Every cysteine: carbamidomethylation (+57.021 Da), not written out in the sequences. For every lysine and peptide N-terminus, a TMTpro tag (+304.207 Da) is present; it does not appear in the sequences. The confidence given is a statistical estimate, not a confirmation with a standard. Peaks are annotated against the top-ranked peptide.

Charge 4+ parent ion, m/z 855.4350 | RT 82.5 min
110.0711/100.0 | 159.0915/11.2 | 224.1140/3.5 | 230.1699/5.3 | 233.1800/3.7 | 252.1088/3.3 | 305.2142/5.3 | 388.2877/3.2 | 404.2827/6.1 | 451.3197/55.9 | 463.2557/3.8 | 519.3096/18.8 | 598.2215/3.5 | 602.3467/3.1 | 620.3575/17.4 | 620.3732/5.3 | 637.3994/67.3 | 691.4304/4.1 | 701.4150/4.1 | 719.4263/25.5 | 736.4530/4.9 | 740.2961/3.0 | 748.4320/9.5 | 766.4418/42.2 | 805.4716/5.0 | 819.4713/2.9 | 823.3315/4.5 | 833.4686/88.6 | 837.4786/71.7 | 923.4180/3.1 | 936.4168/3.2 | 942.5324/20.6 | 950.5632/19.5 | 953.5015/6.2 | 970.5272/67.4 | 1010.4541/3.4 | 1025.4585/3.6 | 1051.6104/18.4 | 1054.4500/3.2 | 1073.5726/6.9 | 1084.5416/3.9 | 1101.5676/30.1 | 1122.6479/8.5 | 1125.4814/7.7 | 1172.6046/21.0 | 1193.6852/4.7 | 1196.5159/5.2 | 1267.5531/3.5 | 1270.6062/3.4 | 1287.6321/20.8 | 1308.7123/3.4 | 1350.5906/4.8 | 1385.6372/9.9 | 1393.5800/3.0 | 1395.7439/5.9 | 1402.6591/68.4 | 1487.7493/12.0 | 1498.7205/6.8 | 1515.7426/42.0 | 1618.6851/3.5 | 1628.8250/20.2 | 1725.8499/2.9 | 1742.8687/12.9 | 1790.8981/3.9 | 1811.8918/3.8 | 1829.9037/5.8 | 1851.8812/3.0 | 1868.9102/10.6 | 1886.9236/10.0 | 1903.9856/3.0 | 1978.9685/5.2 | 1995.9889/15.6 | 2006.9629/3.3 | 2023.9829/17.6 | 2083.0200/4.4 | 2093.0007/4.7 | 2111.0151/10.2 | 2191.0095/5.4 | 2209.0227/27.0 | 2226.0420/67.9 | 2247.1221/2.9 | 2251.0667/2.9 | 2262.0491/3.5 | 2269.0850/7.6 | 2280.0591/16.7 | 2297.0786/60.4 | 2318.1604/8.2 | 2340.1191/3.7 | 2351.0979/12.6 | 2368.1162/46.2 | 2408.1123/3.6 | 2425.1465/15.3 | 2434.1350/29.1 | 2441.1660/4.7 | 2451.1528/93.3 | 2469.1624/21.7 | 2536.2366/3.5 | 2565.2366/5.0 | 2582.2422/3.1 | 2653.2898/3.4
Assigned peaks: [(451.3197, "y1 +K"), (637.3994, "y2 +W"), (766.4418, "y3 +E"), (837.4786, "y4 +A"), (950.5632, "y5 +I"), (1051.6104, "y6 +T"), (1122.6479, "y7 +A"), (1193.6852, "y8 +A"), (1308.7123, "y9 +D"), (1395.7439, "y10 +S"), (1790.8981, "y14"), (1903.9856, "y15 +I"), (2247.1221, "y18 +DDL"), (2318.1604, "y19 +A"), (404.2827, "b1 +V"), (519.3096, "b2 +D"), (620.3575, "b3 +T"), (719.4263, "b4 +V"), (833.4686, "b5 +N"), (970.5272, "b6 +H"), (1101.5676, "b7 +M"), (1172.6046, "b8 +A"), (1287.6321, "b9 +D"), (1402.6591, "b10 +D"), (1515.7426, "b11 +L"), (1628.8250, "b12 +I"), (1742.8687, "b13 +N"), (1829.9037, "b14 +S"), (1886.9236, "b15 +G"), (2023.9829, "b16 +H"), (2111.0151, "b17 +S"), (2226.0420, "b18 +D"), (2297.0786, "b19 +A"), (2368.1162, "b20 +A"), (2469.1624, "b21 +T"), (2582.2422, "b22 +I"), (2653.2898, "b23 +A"), (620.3732, "y2-NH3"), (748.4320, "y3-H2O"), (819.4713, "y4-H2O"), (602.3467, "b3-H2O"), (701.4150, "b4-H2O"), (953.5015, "b6-NH3"), (1084.5416, "b7-NH3"), (1270.6062, "b9-NH3"), (1385.6372, "b10-NH3"), (1498.7205, "b11-NH3"), (1725.8499, "b13-NH3"), (1811.8918, "b14-H2O"), (1868.9102, "b15-H2O"), (2006.9629, "b16-NH3"), (2093.0007, "b17-H2O"), (2209.0227, "b18-NH3"), (2280.0591, "b19-NH3"), (2351.0979, "b20-NH3"), (2451.1528, "b21-H2O"), (2565.2366, "b22-NH3"), (691.4304, "a4"), (805.4716, "a5"), (942.5324, "a6"), (1073.5726, "a7"), (1487.7493, "a11"), (1995.9889, "a16"), (2083.0200, "a17"), (2269.0850, "a19"), (2340.1191, "a20"), (2441.1660, "a21"), (224.1140, "NH-CO internal"), (252.1088, "NH internal"), (110.0711, "immonium H"), (159.0915, "immonium W"), (305.2142, "whole tag")]
Candidate: VDTVNHMADDLINSGHSDAATIAEWK
Match confidence: 99%
Next best: nothing close
Modified residues: only the fixed ones; Chemical formula: C135[13C]14H234N36[15N]4O49S; Theoretical neutral mass: 3417.7120 Da; Explained intensity: 91%; Bond coverage: 25 of 25; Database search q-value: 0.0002; Protein match: Spectrin beta chain (Sptbn1, A6JQC5); Neutral mass: 3417.711 Da; Stretches of unproven order: none

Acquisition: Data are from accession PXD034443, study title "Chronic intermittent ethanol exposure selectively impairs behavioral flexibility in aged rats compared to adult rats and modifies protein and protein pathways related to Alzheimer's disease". Sample: Rattus norvegicus. Sample conditions: material: hippocampus; time: young adult (8 weeks old at start); tmt mix: ethanol gavage and water gavage rats; fraction: 21. Proteins were proteolysed with trypsin. The data come from Q Exactive HF.